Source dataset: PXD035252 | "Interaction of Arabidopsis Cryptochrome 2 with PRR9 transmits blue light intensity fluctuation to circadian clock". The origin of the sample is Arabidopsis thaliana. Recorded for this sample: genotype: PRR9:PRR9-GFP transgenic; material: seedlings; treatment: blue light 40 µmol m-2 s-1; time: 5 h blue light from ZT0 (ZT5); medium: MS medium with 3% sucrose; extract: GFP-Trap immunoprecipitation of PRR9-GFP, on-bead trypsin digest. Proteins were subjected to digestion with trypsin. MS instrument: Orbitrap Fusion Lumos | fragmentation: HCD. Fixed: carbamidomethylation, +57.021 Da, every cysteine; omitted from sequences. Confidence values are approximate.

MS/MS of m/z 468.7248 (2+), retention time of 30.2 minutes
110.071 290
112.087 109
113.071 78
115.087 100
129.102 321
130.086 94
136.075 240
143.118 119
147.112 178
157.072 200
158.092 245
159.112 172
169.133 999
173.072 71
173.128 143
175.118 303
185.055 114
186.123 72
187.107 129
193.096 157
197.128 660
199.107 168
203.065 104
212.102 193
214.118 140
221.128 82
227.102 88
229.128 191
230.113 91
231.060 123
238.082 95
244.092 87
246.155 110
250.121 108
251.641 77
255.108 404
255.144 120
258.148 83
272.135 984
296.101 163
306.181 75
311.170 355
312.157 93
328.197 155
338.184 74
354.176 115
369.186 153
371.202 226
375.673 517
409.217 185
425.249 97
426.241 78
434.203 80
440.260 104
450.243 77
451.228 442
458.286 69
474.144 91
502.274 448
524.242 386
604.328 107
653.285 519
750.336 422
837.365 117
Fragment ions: 175.118 (y1); 338.184 (y2); 409.217 (y3); 524.242 (y4); 653.285 (y5); 750.336 (y6); 375.673 (y6 2+); 837.365 (y7); 187.107 (b2); 158.092 (y1-NH3); 159.112 (a2); 112.087 (imm R-NH3); 136.075 (imm Y)
Proposed sequence: VSPEDAYR, probability 99%
Modified residues: none; Monoisotopic mass: 935.4349 Da; Mass error: +0.2 ppm; Explained intensity: 26%; Bonds covered: 7 of 7; Measured neutral mass: 935.435 Da